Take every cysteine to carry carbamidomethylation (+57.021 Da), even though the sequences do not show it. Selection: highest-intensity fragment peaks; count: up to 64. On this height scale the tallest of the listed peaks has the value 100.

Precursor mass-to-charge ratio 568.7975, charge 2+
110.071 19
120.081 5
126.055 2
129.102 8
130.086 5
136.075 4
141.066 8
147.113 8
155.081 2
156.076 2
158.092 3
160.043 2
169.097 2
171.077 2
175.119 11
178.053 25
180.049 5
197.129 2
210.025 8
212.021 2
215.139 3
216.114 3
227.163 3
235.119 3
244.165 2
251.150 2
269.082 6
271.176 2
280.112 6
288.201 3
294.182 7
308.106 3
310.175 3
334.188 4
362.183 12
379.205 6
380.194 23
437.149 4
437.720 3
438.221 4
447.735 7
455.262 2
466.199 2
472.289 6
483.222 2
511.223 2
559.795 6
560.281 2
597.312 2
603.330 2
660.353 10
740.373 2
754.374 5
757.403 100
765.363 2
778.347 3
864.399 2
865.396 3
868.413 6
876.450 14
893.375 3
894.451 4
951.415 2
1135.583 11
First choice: ELHPGMPTVR - 99%
PTMs: none
Molecular formula: C49H81N15O14S
Precursor mass error: -0.3 ppm
Intensity explained: 55%
Backbone bonds with an ion: 6 of 9
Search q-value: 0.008
Source protein: HEAT repeat-containing protein 1 (Heatr1, G3X9B1)
Position in protein: 1094-1103
Precursor neutral mass: 1135.580 Da
Residues the ladder does not order: E1-L2, P7-V9
Assignments:
immonium H	110.071
internal PG	155.081
y1-NH3	158.092
y1	175.119
a2	215.139
internal HP	235.119
internal LH	251.150
b3-H2O	362.183
y7^2+	379.205
b3	380.194
y8^2+	447.735
y4-NH3	455.262
y4	472.289
parent-H2O^2+	559.795
parent-NH3^2+	560.281
y5	603.330
y6	660.353
y7-NH3	740.373
y7	757.403
y8-H2O	876.450

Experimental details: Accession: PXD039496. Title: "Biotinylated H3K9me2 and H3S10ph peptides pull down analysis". Sample species: Mus musculus. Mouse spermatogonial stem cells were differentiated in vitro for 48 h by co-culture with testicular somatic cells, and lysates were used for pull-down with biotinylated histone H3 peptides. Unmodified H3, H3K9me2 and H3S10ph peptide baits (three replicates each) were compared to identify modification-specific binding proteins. The sample: strain: EGFP-SSC cell line; material: spermatogonial stem cell lysate; treatment: H3K9me2 peptide bait; time: 48 h differentiation co-culture; extract: biotin-streptavidin peptide pull-down, on-bead digest. The protease used was trypsin. Instrument used: Orbitrap Fusion Lumos. Note that fragments of known charge are reported as if singly charged.